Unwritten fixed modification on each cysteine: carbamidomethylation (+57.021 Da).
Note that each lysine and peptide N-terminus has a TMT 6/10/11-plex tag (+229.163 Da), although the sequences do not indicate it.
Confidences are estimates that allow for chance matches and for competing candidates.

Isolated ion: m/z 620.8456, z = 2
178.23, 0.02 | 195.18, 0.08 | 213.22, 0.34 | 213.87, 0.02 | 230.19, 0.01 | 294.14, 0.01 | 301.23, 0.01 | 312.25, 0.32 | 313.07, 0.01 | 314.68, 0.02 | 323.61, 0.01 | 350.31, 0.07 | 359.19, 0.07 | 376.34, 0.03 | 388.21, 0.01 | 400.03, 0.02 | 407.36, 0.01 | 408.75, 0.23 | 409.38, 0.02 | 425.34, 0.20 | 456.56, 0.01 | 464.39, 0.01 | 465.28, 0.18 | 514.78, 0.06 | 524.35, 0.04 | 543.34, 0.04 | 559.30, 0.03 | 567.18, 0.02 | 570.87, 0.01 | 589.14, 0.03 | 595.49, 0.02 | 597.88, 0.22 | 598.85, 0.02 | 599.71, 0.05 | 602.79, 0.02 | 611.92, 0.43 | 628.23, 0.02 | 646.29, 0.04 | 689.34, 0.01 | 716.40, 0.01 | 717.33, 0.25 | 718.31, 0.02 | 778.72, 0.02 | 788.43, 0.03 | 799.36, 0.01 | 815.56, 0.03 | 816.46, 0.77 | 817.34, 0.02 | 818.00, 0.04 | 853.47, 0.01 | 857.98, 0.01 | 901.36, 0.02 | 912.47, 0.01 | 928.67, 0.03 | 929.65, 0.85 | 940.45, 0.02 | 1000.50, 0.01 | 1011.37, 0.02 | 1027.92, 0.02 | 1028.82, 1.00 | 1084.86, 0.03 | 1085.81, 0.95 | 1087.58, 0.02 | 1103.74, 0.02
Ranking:
#1 ASGNSAVIVGH, 99%
PTMs: only the fixed ones
Precursor mass error: -0.6 ppm
Intensity explained: 77%
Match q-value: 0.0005
Protein: 60S ribosomal protein L8-3 (PAPYR_2809, A0ABQ8UP62)
Taxon: Paratrimastix pyriformis
What each peak is:
ion	m/z
b9	1028.82
b10	1085.81
b8	929.65
b7	816.46
precursor-H2O^2	611.92
y2	213.22
y3	312.25
b6	717.33
y4	425.34
y2-H2O	195.18
b5	646.29
y5	524.35
b4	559.30
a7	788.43
b7 M+1	817.34
b6 M+1	718.31

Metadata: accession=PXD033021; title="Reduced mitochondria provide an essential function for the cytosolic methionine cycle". The sample derives from Paratrimastix pyriformis. Protein digestion was performed with trypsin. The measurements used Orbitrap Fusion as the mass spectrometer and CID for fragmentation. Low-resolution MS/MS; allow 0.5 m/z on fragment masses.